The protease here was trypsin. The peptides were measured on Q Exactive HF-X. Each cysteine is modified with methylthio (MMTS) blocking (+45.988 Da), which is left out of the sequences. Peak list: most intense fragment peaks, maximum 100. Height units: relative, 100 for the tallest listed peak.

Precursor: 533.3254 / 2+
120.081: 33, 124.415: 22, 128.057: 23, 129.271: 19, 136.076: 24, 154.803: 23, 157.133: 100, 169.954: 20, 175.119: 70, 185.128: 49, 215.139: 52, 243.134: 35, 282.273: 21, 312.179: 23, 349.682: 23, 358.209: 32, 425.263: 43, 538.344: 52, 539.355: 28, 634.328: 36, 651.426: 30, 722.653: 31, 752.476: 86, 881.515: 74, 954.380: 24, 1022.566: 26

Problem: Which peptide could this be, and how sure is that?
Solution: ALETLLIHR
Confidence in the match: 99%

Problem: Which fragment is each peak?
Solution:
157.133  a2
752.476  y6
881.515  y7
175.119  y1
215.139  int(TL)
538.344  y4
185.128  b2
425.263  y3
243.134  int(LE)
651.426  y5
312.179  y2

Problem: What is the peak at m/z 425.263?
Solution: The ion at m/z 425.263 is y3, corresponding to the last 3 residues (IHR), charge 1+.

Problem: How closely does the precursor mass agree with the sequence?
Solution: The error is +1.9 ppm relative to the theoretical m/z of 533.3244.

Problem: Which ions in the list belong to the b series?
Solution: b2.